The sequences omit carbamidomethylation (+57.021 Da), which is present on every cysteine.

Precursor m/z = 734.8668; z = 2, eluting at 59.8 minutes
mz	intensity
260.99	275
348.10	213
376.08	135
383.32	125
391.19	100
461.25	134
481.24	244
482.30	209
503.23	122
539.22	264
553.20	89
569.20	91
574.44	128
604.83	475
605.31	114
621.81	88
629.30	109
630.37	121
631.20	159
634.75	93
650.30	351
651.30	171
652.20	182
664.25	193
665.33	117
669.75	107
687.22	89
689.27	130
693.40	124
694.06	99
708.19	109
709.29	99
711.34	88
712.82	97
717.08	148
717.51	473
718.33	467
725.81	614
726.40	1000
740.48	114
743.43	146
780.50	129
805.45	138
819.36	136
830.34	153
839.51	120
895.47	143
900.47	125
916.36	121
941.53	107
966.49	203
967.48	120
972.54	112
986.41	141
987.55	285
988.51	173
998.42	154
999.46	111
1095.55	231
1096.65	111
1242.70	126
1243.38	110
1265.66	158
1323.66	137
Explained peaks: y3 +TQK 376.08, y4 +Y 539.22, y5 +L 652.20, y6 +K 780.50, y7 +D 895.47, y8 +A 966.49, y9 +E 1095.55, y10(2+) +I 604.83, b2 +ME 260.99, b4 +IE 503.23, b6 +AD 689.27, p-18(2+) 725.81, y8 M+1 967.48, y9 M+1 1096.65
Best hit: MEIEADKLYTQK
Match confidence: 0.99
PTMs: none; Chemical formula: C64H105N15O22S; Matched intensity: 27%; Backbone bonds with an ion: 8 of 11; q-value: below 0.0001; Organism: Prymnesium parvum; Neutral mass: 1467.719 Da

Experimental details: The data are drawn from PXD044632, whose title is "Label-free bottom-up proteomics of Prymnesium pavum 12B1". The sample was obtained from Prymnesium parvum. Experimental condition: strain: 12B1; material: lyophilized cell pellet; extract: tryptic peptides (urea/SDS lysate). Proteolytic enzyme: trypsin. MS instrument: Orbitrap Fusion | fragmentation: CID. MS2 resolution: low (0.5 m/z tolerance).